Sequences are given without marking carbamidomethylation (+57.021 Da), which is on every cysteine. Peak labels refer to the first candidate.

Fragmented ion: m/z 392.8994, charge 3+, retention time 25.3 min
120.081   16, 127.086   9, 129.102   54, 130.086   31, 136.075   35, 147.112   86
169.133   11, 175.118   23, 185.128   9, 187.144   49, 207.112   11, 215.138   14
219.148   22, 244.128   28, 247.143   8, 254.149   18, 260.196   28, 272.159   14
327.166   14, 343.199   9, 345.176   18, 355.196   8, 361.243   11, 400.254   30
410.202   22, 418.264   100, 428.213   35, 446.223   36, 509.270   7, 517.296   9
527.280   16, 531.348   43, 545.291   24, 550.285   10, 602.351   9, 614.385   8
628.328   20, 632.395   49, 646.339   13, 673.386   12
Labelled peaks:
- 147.112: y1
- 260.196: y2
- 361.243: y3
- 418.264: y4
- 531.348: y5
- 632.395: y6
- 244.128: b2
- 345.176: b3
- 446.223: b4
- 545.291: b5
- 646.339: b6
- 129.102: y1-H2O
- 130.086: y1-NH3
- 400.254: y4-H2O
- 614.385: y6-H2O
- 327.166: b3-H2O
- 428.213: b4-H2O
- 527.280: b5-H2O
- 628.328: b6-H2O
- 517.296: a5
- 187.144: TI-CO internal
- 215.138: TI internal
- 254.149: TIG-H2O internal
- 272.159: TIG internal
Proposed peptides:
#1 KDTTVTIGTLK	confident
Mods: none; Precursor error: +0.2 ppm; Matched intensity: 77%; Observed mass: 1175.676 Da; Residues the ladder does not order: K1-D2

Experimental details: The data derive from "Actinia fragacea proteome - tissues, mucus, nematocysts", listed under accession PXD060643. Taxonomy: Actinia fragacea. Sample details: material: nematocysts; extract: SDT buffer protein extract, trypsin digest. The digesting enzyme was trypsin. The mass spectrometer was Q Exactive HF.